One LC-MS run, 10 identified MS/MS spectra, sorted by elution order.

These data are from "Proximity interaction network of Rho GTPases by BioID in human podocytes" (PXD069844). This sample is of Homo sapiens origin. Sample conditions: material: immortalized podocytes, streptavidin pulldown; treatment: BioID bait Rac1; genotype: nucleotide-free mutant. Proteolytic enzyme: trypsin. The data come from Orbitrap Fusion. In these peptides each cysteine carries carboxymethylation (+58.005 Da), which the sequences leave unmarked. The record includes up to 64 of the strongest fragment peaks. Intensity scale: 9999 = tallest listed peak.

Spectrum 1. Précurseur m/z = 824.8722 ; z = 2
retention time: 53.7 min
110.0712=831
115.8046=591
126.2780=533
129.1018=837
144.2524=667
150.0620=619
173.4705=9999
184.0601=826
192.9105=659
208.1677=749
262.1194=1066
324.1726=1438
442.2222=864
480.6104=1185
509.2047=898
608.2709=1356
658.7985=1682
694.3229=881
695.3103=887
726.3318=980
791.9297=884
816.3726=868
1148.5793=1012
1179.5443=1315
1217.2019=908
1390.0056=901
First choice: FNAHGDANTIVCNSK
Certainty: probable
Elemental formula: C68H105N21O25S; Intensity explained: 29%; Bond coverage: 5 of 14; Observed mass: 1647.730 Da
Fragment matches:
  658.7985 y12^2
  608.2709 y5
  1179.5443 y11
  262.1194 b2
  509.2047 y4
  694.3229 y13^2
  816.3726 p-NH3^2
  129.1018 y1-H2O
  110.0712 imm(H)

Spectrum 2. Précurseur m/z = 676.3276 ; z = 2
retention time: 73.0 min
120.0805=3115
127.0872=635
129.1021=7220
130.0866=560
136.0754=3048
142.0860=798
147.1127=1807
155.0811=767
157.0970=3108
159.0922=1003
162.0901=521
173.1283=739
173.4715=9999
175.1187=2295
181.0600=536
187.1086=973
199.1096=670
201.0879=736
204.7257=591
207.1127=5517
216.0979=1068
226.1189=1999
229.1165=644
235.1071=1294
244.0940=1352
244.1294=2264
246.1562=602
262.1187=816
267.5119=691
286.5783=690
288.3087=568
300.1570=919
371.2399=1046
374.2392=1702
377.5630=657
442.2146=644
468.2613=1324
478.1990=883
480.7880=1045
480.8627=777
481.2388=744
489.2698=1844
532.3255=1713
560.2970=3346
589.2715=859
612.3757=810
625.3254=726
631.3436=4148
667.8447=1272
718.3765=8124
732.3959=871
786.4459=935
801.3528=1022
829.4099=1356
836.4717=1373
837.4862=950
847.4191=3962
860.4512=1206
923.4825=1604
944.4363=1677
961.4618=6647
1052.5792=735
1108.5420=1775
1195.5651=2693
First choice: GVSFNESAADNLK
Certainty: confident
Elemental formula: C57H90N16O22; Intensity explained: 61%; Bond coverage: 10 of 12; Observed mass: 1350.641 Da
Fragment matches:
  718.3765 y7
  129.1021 a2
  961.4618 y9
  207.1127 SF-CO internal
  631.3436 y6
  847.4191 y8
  560.2970 y5
  120.0805 imm(F)
  157.0970 b2
  1195.5651 y11
  244.1294 b3
  226.1189 b3-H2O
  489.2698 y4
  147.1127 y1
  1108.5420 y10
  374.2392 y3
  944.4363 y9-NH3
  829.4099 y8-H2O
  244.0940 NE internal
  235.1071 SF internal
  216.0979 NE-CO internal
  187.1086 VS internal
  478.1990 SFNE internal
  589.2715 y11-H2O^2
  262.1187 FN internal
  481.2388 y9^2
  130.0866 y1-NH3

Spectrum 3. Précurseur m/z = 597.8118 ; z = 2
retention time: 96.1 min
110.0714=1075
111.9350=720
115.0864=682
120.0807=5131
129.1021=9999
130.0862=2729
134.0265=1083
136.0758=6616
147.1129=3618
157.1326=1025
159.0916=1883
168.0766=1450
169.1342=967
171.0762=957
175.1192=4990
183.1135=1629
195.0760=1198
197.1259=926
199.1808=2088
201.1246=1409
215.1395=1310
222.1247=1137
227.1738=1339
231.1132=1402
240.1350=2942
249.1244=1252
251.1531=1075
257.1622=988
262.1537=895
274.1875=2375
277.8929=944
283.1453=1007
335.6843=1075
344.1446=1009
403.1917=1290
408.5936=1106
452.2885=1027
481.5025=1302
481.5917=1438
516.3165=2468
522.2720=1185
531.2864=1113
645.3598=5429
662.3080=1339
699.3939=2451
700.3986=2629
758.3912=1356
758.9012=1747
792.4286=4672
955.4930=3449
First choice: (-17.03)-QKYFELEVR
Certainty: confident
Elemental formula: C56H83N13O16; Intensity explained: 39%; Bond coverage: 6 of 8; Observed mass: 1193.609 Da
Fragment matches:
  136.0758 imm(Y)
  645.3598 y5
  120.0807 imm(F)
  175.1192 y1
  792.4286 y6
  955.4930 y7
  240.1350 b2
  516.3165 y4
  274.1875 y2
  222.1247 b2-H2O
  257.1622 y2-NH3

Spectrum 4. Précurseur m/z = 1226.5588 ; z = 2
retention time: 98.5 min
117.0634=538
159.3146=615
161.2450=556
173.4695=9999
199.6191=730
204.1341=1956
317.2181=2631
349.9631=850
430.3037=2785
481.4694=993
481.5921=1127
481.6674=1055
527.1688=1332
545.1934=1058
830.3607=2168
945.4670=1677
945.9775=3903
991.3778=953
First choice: TSGSDDPGICSNTDSTQAQVLLGK
Certainty: probable
Elemental formula: C98H162N28O43S; Intensity explained: 35%; Bond coverage: 6 of 23; Observed mass: 2451.103 Da
Fragment matches:
  430.3037 y4
  317.2181 y3
  830.3607 b9
  204.1341 y2
  945.4670 y18^2
  991.3778 b10

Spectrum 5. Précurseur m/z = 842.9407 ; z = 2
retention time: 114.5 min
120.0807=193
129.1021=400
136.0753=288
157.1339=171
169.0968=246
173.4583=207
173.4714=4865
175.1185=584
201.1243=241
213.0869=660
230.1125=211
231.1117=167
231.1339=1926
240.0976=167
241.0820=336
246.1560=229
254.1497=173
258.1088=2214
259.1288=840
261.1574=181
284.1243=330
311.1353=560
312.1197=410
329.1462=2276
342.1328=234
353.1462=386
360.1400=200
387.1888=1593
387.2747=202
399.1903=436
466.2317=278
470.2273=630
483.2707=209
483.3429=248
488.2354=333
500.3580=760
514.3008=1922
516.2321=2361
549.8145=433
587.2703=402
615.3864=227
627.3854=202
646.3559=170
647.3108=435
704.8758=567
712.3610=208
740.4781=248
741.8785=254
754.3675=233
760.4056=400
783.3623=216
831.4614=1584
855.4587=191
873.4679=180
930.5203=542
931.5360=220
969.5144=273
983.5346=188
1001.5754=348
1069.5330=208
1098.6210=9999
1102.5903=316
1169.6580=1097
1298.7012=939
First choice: SLEGEAAALRQQQAGR
Certainty: probable
Elemental formula: C68H117N25O25; Intensity explained: 51%; Bond coverage: 6 of 15; Observed mass: 1683.867 Da
Fragment matches:
  1098.6210 y10
  516.2321 b5
  329.1462 GEAA internal
  258.1088 GEA internal
  514.3008 y9^2
  387.1888 b4
  1169.6580 y11
  1298.7012 y12
  175.1185 y1
  549.8145 y10^2
  587.2703 b6
  488.2354 a5
  201.1243 b2
  240.0976 GEA-H2O internal

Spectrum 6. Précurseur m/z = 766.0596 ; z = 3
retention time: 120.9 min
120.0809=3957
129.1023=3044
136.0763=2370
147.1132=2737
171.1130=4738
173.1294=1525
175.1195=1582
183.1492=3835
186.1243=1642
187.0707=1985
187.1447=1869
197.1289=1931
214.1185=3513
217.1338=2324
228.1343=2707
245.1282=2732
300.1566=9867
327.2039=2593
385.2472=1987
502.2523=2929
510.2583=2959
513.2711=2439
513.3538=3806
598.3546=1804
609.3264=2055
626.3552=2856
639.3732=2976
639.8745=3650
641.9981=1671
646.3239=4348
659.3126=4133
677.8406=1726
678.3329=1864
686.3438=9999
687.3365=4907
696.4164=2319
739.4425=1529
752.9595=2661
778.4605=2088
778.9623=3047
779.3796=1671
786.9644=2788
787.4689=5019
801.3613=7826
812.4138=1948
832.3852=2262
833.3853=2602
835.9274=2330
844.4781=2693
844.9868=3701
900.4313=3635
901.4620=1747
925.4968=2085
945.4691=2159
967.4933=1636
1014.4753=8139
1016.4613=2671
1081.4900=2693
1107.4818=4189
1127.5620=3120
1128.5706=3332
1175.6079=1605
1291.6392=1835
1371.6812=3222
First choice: LGEINVIGEPFLNVNCEHIK
Certainty: confident
Elemental formula: C102H162N26O32S; Intensity explained: 43%; Bond coverage: 10 of 19; Observed mass: 2295.157 Da
Fragment matches:
  686.3438 y11^2
  300.1566 b3
  1014.4753 y8
  801.3613 y6
  171.1130 b2
  120.0809 imm(F)
  900.4313 y7
  1128.5706 y9+i
  1371.6812 y11
  1127.5620 y9
  129.1023 y1-H2O
  510.2583 b5-NH3
  626.3552 b6
  147.1132 y1
  327.2039 INV internal
  835.9274 y14^2
  778.4605 b8-H2O
  925.4968 b9
  609.3264 b6-NH3
  677.8406 y11-NH3^2
  779.3796 y13^2
  739.4425 b7

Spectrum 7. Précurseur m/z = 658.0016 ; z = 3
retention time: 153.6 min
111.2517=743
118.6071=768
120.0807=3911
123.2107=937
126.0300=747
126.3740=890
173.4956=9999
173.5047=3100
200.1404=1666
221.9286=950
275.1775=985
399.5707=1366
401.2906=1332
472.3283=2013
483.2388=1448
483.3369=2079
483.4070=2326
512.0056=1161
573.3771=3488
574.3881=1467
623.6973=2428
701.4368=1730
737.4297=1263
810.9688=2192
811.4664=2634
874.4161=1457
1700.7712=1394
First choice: EMLLFPYDDFQTAILR
Certainty: probable
Elemental formula: C92H138N20O26S; Intensity explained: 23%; Bond coverage: 4 of 15; Observed mass: 1970.983 Da
Fragment matches:
  120.0807 imm(F)
  573.3771 y5
  472.3283 y4
  701.4368 y6
  401.2906 y3

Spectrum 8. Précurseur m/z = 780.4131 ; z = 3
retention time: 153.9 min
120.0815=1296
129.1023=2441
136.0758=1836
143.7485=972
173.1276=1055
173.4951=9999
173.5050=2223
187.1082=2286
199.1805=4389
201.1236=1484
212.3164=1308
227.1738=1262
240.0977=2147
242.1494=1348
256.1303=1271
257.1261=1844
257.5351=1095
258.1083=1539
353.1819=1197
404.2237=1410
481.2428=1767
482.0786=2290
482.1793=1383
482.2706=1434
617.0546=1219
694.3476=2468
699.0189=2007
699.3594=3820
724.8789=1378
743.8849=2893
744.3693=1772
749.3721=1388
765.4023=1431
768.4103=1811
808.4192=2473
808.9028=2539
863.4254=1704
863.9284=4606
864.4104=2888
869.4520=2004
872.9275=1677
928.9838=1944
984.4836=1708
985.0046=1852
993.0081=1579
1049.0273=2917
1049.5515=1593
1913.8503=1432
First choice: LLQQIQEVFEELTHQVQEK
Certainty: probable
Elemental formula: C104H167N27O34; Intensity explained: 36%; Bond coverage: 9 of 18; Observed mass: 2338.217 Da
Fragment matches:
  863.9284 y14-NH3^2
  199.1805 a2
  743.8849 y12^2
  808.4192 y13^2
  694.3476 y11^2
  129.1023 y1-H2O
  869.4520 y7
  928.9838 y15^2
  768.4103 y6
  481.2428 ELTH internal
  984.4836 y16-NH3^2
  863.4254 y14-H2O^2
  993.0081 y16^2
  404.2237 y3
  120.0815 imm(F)
  227.1738 b2

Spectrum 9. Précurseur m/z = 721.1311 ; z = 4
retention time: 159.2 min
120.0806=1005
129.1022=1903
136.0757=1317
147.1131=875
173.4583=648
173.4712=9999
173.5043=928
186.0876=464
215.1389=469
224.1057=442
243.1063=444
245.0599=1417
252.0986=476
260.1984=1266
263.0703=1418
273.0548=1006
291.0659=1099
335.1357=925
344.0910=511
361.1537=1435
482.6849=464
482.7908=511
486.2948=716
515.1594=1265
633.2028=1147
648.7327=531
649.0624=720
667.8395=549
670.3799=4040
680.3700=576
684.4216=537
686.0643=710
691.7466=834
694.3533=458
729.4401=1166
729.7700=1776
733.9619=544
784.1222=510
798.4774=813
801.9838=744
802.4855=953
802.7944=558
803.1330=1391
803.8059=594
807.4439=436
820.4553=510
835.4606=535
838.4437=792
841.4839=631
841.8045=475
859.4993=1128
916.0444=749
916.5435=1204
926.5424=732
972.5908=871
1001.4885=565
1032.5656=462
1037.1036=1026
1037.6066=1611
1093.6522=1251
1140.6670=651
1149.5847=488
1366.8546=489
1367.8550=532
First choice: ECANGYLELLDHVLLTLQKPSPELK
Certainty: confident
Elemental formula: C129H209N31O41S; Intensity explained: 55%; Bond coverage: 16 of 24; Observed mass: 2880.495 Da
Fragment matches:
  670.3799 y6
  129.1022 y1-H2O
  729.7700 y19^3+i
  1037.6066 y18^2+i
  263.0703 a2
  803.1330 y21^3+i
  136.0757 imm(Y)
  260.1984 y2
  515.1594 b5-H2O
  1093.6522 y19^2
  916.5435 y16^2+i
  729.4401 y19^3
  859.4993 y15^2
  291.0659 b2
  1037.1036 y18^2
  273.0548 b2-H2O
  802.4855 y14^2+i
  335.1357 NGY internal
  147.1131 y1
  972.5908 y17^2
  691.7466 y18^3
  798.4774 y7
  916.0444 y16^2
  801.9838 y14^2
  926.5424 y8
  649.0624 y17^3+i
  486.2948 y4
  1140.6670 y10
  802.7944 y21^3
  1367.8550 y12+i
  648.7327 y17^3
  344.0910 b3-H2O
  1366.8546 y12

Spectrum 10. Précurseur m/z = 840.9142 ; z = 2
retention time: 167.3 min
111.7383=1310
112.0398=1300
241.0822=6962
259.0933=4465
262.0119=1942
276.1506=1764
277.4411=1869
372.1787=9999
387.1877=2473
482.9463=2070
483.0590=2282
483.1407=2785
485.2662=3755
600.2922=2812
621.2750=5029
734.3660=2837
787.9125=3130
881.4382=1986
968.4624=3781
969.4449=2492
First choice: (+42.01)-SELLDLSFLSEEEK
Certainty: confident
Elemental formula: C74H117N15O29; Intensity explained: 68%; Bond coverage: 8 of 13; Observed mass: 1679.814 Da
Fragment matches:
  372.1787 b3
  241.0822 b2-H2O
  621.2750 y5
  259.0933 b2
  968.4624 y8
  485.2662 b4
  734.3660 y6
  600.2922 b5
  387.1877 y3-H2O
  881.4382 y7